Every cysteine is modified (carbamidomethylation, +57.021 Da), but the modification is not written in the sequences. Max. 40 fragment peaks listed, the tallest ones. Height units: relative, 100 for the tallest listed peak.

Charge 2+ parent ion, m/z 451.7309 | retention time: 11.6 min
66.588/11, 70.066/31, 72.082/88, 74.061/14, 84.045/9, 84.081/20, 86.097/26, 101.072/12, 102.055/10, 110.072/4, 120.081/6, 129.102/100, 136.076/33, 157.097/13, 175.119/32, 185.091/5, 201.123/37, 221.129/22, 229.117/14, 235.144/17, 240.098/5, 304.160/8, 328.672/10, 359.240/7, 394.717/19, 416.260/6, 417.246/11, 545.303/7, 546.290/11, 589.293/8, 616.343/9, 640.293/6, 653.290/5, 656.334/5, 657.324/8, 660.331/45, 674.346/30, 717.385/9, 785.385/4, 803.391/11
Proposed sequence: VEQELER (secure, 99%)
PTMs: none
Elemental formula: C37H63N11O15
Calculated mass: 901.4505 Da
Matched intensity: 45%
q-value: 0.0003
From protein: FAD-binding FR-type domain-containing protein (MXAN_5336, Q1D1I7)
Protein positions: 92-98
Taxon: Myxococcus xanthus
Residues the ladder does not order: none
Identified fragments: [(175.119, "y1"), (304.160, "y2"), (417.246, "y3"), (546.290, "y4"), (674.346, "y5"), (803.391, "y6"), (229.117, "b2"), (656.334, "y5-18"), (657.324, "y5-17"), (328.672, "y5-18^2"), (785.385, "y6-18"), (201.123, "a2"), (72.082, "immonium V"), (84.045, "immonium E-18"), (86.097, "immonium L/I"), (101.072, "immonium Q"), (102.055, "immonium E")]

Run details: Sample species: Myxococcus xanthus DK 1622. Sample details: strain: DK1622 derivative. The digestion used trypsin. Mass spectrometer: Q Exactive.